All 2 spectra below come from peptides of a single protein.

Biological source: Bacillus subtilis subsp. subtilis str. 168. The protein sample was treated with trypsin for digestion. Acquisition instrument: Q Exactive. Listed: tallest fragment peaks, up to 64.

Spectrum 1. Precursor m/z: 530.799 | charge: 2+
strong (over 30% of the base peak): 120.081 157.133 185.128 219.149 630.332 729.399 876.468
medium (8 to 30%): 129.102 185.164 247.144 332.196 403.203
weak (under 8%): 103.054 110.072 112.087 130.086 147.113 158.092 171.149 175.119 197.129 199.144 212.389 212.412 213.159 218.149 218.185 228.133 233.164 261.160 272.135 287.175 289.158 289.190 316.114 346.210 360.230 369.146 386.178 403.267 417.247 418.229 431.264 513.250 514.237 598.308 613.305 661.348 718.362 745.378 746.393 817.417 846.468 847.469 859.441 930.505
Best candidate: AIFVVQNNR
Match confidence: high, 99%
Could also be: none
Assigned peaks:
- imm. R-NH3, 112.09
- imm. F, 120.08
- a2, 157.13
- y1-NH3, 158.09
- internal VV-CO, 171.15
- y1, 175.12
- b2, 185.13
- internal VV, 199.14
- internal FV-CO, 219.15
- internal VQ, 228.13
- internal IF-CO, 233.16
- internal FV, 247.14
- internal IF, 261.16
- y2-NH3, 272.14
- y2, 289.16
- b3, 332.20
- internal FVV, 346.21
- internal IFV, 360.23
- y3-NH3, 386.18
- y3, 403.20
- a4, 403.27
- b4, 431.26
- y4-H2O, 513.25
- y4-NH3, 514.24
- y5-NH3, 613.31
- y5, 630.33
- y6, 729.40
- y7-NH3, 859.44
- y7, 876.47

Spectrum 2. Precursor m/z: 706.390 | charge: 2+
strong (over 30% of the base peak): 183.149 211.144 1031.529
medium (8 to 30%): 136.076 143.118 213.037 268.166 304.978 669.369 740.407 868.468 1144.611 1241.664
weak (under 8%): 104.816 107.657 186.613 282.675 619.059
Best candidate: GLPLYQAFLFSR
Match confidence: high, 99%
Could also be: none
Assigned peaks:
- imm. Y, 136.08
- a2, 143.12
- internal LP-CO, 183.15
- internal LP, 211.14
- b3, 268.17
- y5, 669.37
- y6, 740.41
- y7, 868.47
- y8, 1031.53
- y9, 1144.61
- y10, 1241.66

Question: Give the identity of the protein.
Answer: Pyruvate dehydrogenase E1 component subunit alpha (pdhA, P21881).

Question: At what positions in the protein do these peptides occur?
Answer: GLPLYQAFLFSR (115-126), AIFVVQNNR (198-206).

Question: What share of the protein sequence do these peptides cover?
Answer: The sequence coverage is 21 of 371 residues, equal to 6%.